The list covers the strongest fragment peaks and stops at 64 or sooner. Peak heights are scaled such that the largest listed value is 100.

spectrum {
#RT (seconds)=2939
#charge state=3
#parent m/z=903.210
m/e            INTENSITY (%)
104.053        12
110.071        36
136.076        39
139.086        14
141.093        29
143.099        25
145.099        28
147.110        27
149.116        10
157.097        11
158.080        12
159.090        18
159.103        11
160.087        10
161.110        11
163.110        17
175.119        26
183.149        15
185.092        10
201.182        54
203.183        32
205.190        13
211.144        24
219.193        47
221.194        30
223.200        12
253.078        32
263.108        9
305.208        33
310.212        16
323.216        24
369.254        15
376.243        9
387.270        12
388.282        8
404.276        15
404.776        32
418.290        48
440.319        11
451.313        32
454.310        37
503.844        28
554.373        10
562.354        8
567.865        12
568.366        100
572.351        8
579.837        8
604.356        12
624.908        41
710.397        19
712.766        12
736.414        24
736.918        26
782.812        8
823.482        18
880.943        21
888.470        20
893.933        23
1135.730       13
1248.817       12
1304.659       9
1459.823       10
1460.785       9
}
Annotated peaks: b5++ = 568.37, b6++ = 624.91, b3++ = 454.31, b2++ = 404.78, b4++ = 503.84, int. PNDEK[iTRAQ8plex] = 888.47, int. PLV = 310.21, b1++ = 369.25, b5 = 1135.73, b6 = 1248.82, imm M = 104.05, y10 = 1459.82, y5 = 572.35
Best hit: [iTRAQ8plex]-K[iTRAQ8plex]AVVELPNDEK[iTRAQ8plex]PLVML [0.75]; or other [0.25]

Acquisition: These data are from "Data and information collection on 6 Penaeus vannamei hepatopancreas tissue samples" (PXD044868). Sampled organism(s): Penaeus vannamei. Peptides were generated by digestion with trypsin. The instrument in this experiment was Q Exactive HF.